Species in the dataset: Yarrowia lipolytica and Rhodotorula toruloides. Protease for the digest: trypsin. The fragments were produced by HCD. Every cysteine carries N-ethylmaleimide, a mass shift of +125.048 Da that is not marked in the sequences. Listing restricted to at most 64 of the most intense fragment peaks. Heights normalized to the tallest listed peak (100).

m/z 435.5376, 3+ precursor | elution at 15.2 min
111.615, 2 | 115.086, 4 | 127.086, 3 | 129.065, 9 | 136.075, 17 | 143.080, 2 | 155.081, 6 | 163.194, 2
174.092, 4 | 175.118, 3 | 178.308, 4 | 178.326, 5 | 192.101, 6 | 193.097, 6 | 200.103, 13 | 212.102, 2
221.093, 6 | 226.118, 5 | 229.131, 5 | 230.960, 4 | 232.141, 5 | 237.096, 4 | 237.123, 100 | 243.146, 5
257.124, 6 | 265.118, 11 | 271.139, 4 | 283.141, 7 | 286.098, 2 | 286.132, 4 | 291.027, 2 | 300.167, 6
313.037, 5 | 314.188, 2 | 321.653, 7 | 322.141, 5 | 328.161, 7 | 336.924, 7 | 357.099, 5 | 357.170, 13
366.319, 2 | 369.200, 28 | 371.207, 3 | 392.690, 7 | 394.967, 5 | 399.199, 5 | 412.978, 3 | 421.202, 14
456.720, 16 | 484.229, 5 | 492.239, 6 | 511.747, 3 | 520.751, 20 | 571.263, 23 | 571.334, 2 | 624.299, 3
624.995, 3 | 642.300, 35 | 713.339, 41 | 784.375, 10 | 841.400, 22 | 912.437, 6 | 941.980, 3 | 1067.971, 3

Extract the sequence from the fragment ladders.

The neutral mass is 1303.591 Da for the 3+ precursor at m/z 435.5376.

y ions in order from the C-terminus, measured from water plus a proton (19.018):
y1 175.118: +156.100 = R
y2 232.141: +57.023 = G
y3 369.200: +137.059 = H
y4 484.229: +115.029 = D
y5 571.263: +87.034 = S
y6 642.300: +71.037 = A
y7 713.339: +71.039 = A
y8 784.375: +71.036 = A
y9 841.400: +57.025 = G
y10 912.437: +71.037 = A
The last y ion falls 392.16 short of MH+, which corresponds to an unresolved gap

Here is the b series, read from the N-terminus and starting from a proton (1.007):
b2 265.118: +264.111 = a gap that fits T + Y (order open)
b3 322.141: +57.023 = G

Across the two ladders, b 322.141 to the complement of y 912.437: 71.03 = A

Partial sequence: [gap 264.111]GAAGAAASDHGR.

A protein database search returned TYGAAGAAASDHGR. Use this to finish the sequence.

264.111 Da is TY, whose residues add up to 264.111.
Calculated mass 1303.591 Da; observed 1303.591 Da.

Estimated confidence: secure
Peak identities:
- 175.118: y1 +R
- 232.141: y2 +G
- 369.200: y3 +H
- 484.229: y4 +D
- 571.263: y5 +S
- 286.132: y5²⁺
- 642.300: y6 +A
- 321.653: y6²⁺
- 713.339: y7 +A
- 357.170: y7²⁺
- 784.375: y8 +A
- 392.690: y8²⁺
- 841.400: y9 +G
- 421.202: y9²⁺
- 912.437: y10 +A
- 456.720: y10²⁺
- 492.239: y11²⁺ +A
- 520.751: y12²⁺ +G
- 265.118: b2 +TY
- 322.141: b3 +G
- 511.747: y12-H2O²⁺
- 237.123: a2
- 129.065: int. GA
- 193.097: int. YG-CO
- 200.103: int. GAA
- 221.093: int. YG
- 257.124: int. GAAG
- 271.139: int. AAGA
- 136.075: immonium Y